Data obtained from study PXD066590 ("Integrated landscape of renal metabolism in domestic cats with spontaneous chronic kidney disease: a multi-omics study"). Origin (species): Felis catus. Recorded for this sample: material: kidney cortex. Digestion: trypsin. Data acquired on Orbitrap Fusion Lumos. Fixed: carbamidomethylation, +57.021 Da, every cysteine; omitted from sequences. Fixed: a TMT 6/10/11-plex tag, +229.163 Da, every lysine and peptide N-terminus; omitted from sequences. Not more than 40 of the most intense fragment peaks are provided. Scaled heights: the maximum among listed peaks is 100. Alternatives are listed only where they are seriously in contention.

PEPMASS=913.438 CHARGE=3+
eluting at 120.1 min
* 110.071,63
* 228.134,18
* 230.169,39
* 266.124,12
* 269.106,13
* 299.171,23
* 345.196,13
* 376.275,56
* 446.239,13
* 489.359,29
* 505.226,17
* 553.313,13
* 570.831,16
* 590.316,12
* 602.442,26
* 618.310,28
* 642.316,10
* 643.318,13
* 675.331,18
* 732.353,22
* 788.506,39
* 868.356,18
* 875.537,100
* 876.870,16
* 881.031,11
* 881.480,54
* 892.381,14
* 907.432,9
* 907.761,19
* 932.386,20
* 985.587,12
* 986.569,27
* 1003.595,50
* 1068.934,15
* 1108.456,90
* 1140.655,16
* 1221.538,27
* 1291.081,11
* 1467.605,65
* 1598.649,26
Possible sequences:
1) DCIGGCTDLMDMHQSGELLK, very strong, 99%
Formula: C107[13C]8H190N28[15N]2O38S4
Calculated monoisotopic mass: 2737.2949 Da
Bond coverage: 16 of 19
Protein's organism: Felis catus
Precursor neutral mass: 2737.292 Da
Peak identities:
* 875.537 = y6
* 1108.456 = b8
* 1467.605 = b11
* 110.071 = immonium H
* 376.275 = y1
* 1003.595 = y7
* 788.506 = y5
* 230.169 = whole tag
* 489.359 = y2
* 618.310 = b3
* 1221.538 = b9
* 986.569 = y7-17
* 602.442 = y3
* 1598.649 = b12
* 732.353 = b5
* 932.386 = b14^2+
* 907.761 = p-17^3+
* 228.134 = internal-IGG
* 675.331 = b4
* 868.356 = b13^2+
* 505.226 = b2
* 1140.655 = y8
* 570.831 = y8^2+
* 1068.934 = b17^2+
* 892.381 = b6
* 269.106 = internal-MH
* 345.196 = b1
* 590.316 = a3
* 266.124 = internal-HQ
* 985.587 = y7-18
* 907.432 = p-18^3+